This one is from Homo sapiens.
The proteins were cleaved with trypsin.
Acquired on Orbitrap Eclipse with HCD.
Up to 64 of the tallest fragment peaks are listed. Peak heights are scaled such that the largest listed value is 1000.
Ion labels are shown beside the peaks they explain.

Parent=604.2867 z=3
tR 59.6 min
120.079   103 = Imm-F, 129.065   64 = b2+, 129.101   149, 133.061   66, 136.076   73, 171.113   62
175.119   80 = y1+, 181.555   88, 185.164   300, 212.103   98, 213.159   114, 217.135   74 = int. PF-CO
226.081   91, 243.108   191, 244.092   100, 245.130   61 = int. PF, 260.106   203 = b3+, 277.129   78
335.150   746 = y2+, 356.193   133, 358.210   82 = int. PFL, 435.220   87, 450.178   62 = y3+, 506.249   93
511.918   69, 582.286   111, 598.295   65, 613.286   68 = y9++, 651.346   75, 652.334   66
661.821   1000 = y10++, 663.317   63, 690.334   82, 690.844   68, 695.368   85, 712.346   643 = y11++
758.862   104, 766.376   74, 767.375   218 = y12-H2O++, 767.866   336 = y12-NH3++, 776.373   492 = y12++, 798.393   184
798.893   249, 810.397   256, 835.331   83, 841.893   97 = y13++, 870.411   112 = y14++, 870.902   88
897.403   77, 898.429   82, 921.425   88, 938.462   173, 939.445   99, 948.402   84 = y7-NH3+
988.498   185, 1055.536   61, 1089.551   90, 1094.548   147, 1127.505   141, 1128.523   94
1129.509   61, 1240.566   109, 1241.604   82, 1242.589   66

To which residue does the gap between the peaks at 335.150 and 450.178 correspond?
A difference of 115.028 is observed; it matches aspartate (D), residue mass 115.027.

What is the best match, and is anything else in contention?
* AGMQTPFLIMDRDC(+57.02)R (confidence 99%)
Likely co-fragmented peptide: LGVQDLFNSSK/2 at m/z 604.32, with 171.113 (b2+) | 435.220 (y4+) | 582.286 (y5+) | 695.368 (y6+) | 810.397 (y7+) | 938.462 (y8+) | 1094.548 (y10+)